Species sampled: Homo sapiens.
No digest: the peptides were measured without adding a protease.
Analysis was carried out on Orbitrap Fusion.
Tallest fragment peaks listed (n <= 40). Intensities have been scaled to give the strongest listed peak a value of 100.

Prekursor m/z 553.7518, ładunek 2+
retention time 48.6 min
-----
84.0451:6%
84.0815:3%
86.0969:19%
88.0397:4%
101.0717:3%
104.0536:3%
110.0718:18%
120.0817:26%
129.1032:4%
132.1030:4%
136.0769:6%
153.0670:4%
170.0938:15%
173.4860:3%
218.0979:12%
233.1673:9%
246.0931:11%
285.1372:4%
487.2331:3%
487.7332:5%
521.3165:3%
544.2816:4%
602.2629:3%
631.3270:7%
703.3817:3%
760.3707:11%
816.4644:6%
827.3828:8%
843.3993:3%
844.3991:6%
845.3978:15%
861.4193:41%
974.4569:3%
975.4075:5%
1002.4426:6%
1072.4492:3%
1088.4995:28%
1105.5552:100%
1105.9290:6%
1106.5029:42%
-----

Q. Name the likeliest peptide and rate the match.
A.
  NMTEFHSQI	99%

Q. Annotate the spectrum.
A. Imm-E-H2O at 84.0451, Imm-L/I at 86.0969, Imm-Q at 101.0717, Imm-M at 104.0536, Imm-H at 110.0718, Imm-F at 120.0817, y1 at 132.1030, a2 at 218.0979, b2 at 246.0931, y8-H2O++ at 487.7332, y5 at 631.3270, y6 at 760.3707, y7-NH3 at 844.3991, y7 at 861.4193, y8-H2O at 974.4569, b8 at 975.4075, precursor at 1106.5029

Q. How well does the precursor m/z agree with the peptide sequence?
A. theoretical_mz=553.7504; error=+2.5 ppm.